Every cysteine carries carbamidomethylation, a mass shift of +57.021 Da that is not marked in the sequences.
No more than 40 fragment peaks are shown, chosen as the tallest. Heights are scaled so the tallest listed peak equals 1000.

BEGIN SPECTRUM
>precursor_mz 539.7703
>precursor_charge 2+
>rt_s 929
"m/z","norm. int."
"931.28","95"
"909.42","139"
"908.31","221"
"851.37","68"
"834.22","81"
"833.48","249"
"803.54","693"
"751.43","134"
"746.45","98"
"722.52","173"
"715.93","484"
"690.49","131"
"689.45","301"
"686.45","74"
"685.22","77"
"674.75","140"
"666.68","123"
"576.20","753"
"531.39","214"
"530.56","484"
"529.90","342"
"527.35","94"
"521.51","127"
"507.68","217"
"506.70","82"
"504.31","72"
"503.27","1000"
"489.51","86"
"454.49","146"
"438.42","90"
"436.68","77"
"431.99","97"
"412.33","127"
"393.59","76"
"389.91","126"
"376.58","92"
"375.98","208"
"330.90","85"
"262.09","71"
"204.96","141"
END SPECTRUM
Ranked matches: {"M[+15.9949]GANISINSR": "high"}
Modifications: oxidation on M1
Monoisotopic mass: 1077.5237 Da
Precursor mass error: +2.2 ppm
Cleavages seen: 7 of 9
Order not shown by the fragments: S6-I7, S9-R10
Fragment assignments:
mz,ion
262.09,y2
375.98,y3
576.20,y5
689.45,y6
803.54,y7
931.28,y9
204.96,b2
389.91,b4
503.27,b5
685.22,b7-H2O
530.56,prec-H2O 2+
504.31,b5 isotope
690.49,y6 isotope

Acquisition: The study covers Acetobacterium wieringae and Anaerotignum neopropionicum DSM 3847. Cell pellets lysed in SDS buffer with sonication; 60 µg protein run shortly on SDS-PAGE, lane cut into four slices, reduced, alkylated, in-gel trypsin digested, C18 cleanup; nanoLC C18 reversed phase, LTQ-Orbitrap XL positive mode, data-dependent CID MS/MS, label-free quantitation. Sample details: strain: Acetobacterium wieringae strain JM + Anaerotignum neopropionicum DSM 3847; material: cell pellet; treatment: carbon monoxide with 20 mM acetate; medium: basal medium with 1 mM formate, 0.1 g/L yeast extract, 20 mM acetate, CO/N2/CO2 (50:30:20) headspace; time: day 4; extract: SDS lysate, in-gel trypsin digest; fraction: gel slice 1. Proteins were digested with trypsin. The experiment used CID for fragmentation. Fragment masses are of low resolution, good to about 0.5 m/z.